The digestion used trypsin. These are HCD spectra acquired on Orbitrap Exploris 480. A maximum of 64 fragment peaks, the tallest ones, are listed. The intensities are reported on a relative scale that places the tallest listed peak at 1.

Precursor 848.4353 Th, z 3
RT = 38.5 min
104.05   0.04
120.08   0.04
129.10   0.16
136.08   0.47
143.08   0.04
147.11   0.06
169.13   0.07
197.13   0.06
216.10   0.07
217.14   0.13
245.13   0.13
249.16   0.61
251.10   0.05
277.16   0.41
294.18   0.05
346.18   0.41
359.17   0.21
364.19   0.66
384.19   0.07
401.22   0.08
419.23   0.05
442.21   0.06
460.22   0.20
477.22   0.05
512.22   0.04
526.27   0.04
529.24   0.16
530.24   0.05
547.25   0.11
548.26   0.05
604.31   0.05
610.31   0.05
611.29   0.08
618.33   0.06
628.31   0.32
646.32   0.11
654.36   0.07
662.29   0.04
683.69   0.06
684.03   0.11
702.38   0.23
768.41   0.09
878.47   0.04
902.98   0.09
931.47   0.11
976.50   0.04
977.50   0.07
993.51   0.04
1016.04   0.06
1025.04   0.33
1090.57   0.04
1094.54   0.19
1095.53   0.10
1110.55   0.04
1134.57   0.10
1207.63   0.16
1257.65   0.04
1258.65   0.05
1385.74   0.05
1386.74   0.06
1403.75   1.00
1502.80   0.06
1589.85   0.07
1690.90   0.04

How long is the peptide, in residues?
21 residues long.

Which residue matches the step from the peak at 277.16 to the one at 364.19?
It works out to 87.03, which fits serine (S) (residue mass 87.03).

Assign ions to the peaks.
{"147.11": "y1+", "294.18": "y2+", "526.27": "y4+", "654.36": "y5+", "768.41": "y6+", "931.47": "y7+", "1094.54": "y8+", "1207.63": "y9+", "604.31": "y9++", "1403.75": "y11+", "702.38": "y11++", "1502.80": "y12+", "1589.85": "y13+", "1690.90": "y14+", "902.98": "y15++", "976.50": "y16++", "1025.04": "y17++", "1090.57": "y18++", "277.16": "b2+", "364.19": "b3+", "129.10": "y1-H2O+", "1385.74": "y11-H2O+", "1386.74": "y11-NH3+", "1016.04": "y17-H2O++", "346.18": "b3-H2O+", "477.22": "b4-H2O+", "249.16": "a2+", "169.13": "internal VP-CO", "197.13": "internal VP", "216.10": "internal NT", "217.14": "internal PF-CO", "245.13": "internal PF", "251.10": "internal YS", "359.17": "internal PFN", "460.22": "internal PFNT", "547.25": "internal PFNTS", "104.05": "imm(M)", "120.08": "imm(F)", "136.08": "imm(Y)"}

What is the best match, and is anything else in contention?
  LYSMPFNTSVPVLYYNKTMFK 99%

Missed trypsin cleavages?
Yes, 1; the enzyme did not cut after K17.

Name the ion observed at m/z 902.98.
The peak at m/z 902.98 belongs to y15++, i.e. the last 15 residues (NTSVPVLYYNKTMFK), charge 2+.